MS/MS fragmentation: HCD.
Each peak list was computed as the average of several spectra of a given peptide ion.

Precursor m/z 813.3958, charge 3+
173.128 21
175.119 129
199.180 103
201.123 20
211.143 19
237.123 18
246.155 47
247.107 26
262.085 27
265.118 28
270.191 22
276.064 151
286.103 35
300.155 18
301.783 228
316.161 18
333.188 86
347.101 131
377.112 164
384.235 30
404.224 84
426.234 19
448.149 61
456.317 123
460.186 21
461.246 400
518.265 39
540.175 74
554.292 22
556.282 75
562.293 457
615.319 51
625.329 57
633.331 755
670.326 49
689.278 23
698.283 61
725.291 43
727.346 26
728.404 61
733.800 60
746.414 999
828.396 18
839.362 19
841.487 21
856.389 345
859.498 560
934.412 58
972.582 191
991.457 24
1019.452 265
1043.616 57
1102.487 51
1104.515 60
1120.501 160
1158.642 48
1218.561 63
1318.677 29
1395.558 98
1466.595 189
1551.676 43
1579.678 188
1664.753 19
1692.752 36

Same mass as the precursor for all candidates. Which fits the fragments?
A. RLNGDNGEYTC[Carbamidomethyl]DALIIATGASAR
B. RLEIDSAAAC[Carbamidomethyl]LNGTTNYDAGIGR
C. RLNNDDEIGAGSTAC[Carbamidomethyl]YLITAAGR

It is A, RLNGDNGEYTC[Carbamidomethyl]DALIIATGASAR. In terms of matched b and y ions, the counts are 27 for A, 2 for B and 3 for C.

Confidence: confident
Marked peaks:
m/z 175.119: y1
m/z 237.123: int(YT-CO)
m/z 246.155: y2
m/z 247.107: int(YT-H2O)
m/z 262.085: int(TC[Carbamidomethyl])
m/z 265.118: int(YT)
m/z 270.191: b2
m/z 276.064: int(C[Carbamidomethyl]D)
m/z 300.155: int(DAL)
m/z 316.161: y3-NH3
m/z 333.188: y3
m/z 347.101: int(C[Carbamidomethyl]DA)
m/z 377.112: int(TC[Carbamidomethyl]D)
m/z 384.235: b3
m/z 404.224: y4
m/z 448.149: int(TC[Carbamidomethyl]DA)
m/z 460.186: int(C[Carbamidomethyl]DAL)
m/z 461.246: y5
m/z 540.175: int(YTC[Carbamidomethyl]D)
m/z 556.282: b5
m/z 562.293: y6
m/z 615.319: y7-H2O
m/z 633.331: y7
m/z 670.326: b6
m/z 689.278: b12-H2O^2
m/z 698.283: b12^2
m/z 725.291: b13-NH3^2
m/z 727.346: b7
m/z 728.404: y8-H2O
m/z 733.800: b13^2
m/z 746.414: y8
m/z 828.396: a8
m/z 839.362: b8-NH3
m/z 841.487: y9-H2O
m/z 856.389: b8
m/z 859.498: y9
m/z 972.582: y10
m/z 991.457: a9
m/z 1019.452: b9
m/z 1043.616: y11
m/z 1102.487: b10-H2O
m/z 1120.501: b10
m/z 1158.642: y12
m/z 1318.677: y13
m/z 1395.558: b12
m/z 1466.595: b13
m/z 1551.676: a14
m/z 1579.678: b14
m/z 1664.753: a15
m/z 1692.752: b15